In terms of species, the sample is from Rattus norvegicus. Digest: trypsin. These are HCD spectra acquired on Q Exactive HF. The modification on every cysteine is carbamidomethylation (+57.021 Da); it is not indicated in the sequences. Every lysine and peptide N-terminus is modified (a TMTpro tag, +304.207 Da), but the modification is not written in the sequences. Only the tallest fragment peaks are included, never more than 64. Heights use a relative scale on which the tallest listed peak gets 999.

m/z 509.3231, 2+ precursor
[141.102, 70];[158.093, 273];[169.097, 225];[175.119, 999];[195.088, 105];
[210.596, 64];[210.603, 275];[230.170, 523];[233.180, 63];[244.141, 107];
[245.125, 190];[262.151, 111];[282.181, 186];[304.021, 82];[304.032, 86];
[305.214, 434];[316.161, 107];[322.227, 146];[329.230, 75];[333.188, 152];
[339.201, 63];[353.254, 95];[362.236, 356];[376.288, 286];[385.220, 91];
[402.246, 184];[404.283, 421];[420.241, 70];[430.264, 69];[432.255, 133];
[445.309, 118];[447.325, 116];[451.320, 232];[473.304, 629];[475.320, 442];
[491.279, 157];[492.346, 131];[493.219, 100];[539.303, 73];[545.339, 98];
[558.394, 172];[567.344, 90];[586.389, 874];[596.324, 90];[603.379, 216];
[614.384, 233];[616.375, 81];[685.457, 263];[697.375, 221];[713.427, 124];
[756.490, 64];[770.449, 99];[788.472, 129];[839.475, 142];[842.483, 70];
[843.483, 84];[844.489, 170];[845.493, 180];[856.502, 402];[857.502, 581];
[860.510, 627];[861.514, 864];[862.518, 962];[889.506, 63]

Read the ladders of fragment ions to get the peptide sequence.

The neutral mass calculated from the precursor m/z 509.3231 and charge 2+ is 1016.632 Da.

y ladder, read from the C-terminal end, beginning with water plus a proton (19.018):
y1 175.119: +156.101 = R
y2 262.151: +87.032 = S
y3 333.188: +71.037 = A
y4 432.255: +99.067 = V
y5 545.339: +113.084 = L/I
y6 616.375: +71.036 = A
Last y ion to whole peptide (MH+): 401.26 = P with the terminal +304.21

b ladder, read from the N-terminal end, beginning with a proton (1.007):
b2 473.304: +472.297 = possibly A + P, after taking off the terminal +304.21
b3 586.389: +113.085 = L/I
b4 685.457: +99.068 = V
b5 756.490: +71.033 = A
Step from the last b ion to MH+ less water: 243.14 = possibly R + S

PALVASR is the matched peptide, and its calculated mass is 1016.630 Da. Telling L from I takes more than these masses.

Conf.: 0.99
Peak identities: y1-NH3 = 158.093, y1 = 175.119, y2-H2O = 244.141, y2-NH3 = 245.125, y2 = 262.151, cleaved tag = 305.214, y3-NH3 = 316.161, y3 = 333.188, y4 = 432.255, a2 = 445.309, b2 = 473.304, y5 = 545.339, a3 = 558.394, b3 = 586.389, y6 = 616.375, b4 = 685.457, b5 = 756.490